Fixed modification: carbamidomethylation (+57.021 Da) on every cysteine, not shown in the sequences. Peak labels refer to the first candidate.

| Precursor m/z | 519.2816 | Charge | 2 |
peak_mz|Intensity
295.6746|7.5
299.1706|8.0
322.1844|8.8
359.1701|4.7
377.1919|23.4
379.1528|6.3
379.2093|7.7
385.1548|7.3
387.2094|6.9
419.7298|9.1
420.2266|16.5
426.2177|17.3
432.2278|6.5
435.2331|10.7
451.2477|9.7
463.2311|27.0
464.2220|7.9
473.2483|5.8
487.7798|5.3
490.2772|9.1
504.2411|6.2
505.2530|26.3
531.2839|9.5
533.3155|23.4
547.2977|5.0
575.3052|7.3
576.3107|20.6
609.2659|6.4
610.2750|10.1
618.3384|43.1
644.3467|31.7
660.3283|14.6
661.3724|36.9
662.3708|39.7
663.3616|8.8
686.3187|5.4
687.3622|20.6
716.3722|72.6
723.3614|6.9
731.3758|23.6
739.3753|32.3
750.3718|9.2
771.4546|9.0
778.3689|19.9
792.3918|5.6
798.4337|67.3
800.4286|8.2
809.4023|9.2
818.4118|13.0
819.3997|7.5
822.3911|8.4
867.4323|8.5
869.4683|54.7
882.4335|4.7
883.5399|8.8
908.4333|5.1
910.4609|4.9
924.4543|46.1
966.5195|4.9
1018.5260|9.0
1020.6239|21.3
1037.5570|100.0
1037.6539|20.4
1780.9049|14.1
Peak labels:
b4 377.1919
internal-HQL 379.2093
internal-LCL 387.2094
y3 420.2266
y7²⁺ 435.2331
b5 505.2530
y4 533.3155
b6 618.3384
y5-NH3 644.3467
y5 661.3724
a7 750.3718
b7 778.3689
y6 798.4337
y7 869.4683
precursor 1037.5570
Likeliest peptide: (+26.02)-AAAHQLCLK
Reliability: 0.50
Precursor neutral mass: 1036.549 Da

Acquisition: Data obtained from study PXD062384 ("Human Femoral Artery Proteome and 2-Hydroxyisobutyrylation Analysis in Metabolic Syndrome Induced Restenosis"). Taxonomy: Homo sapiens. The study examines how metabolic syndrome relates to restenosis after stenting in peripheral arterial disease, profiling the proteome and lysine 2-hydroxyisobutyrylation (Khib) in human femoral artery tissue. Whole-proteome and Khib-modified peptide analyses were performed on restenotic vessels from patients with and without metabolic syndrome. The protease here was trypsin. The measurements were made on timsTOF Pro. Fragment peaks have been charge-reduced to 1+ wherever their charge could be determined.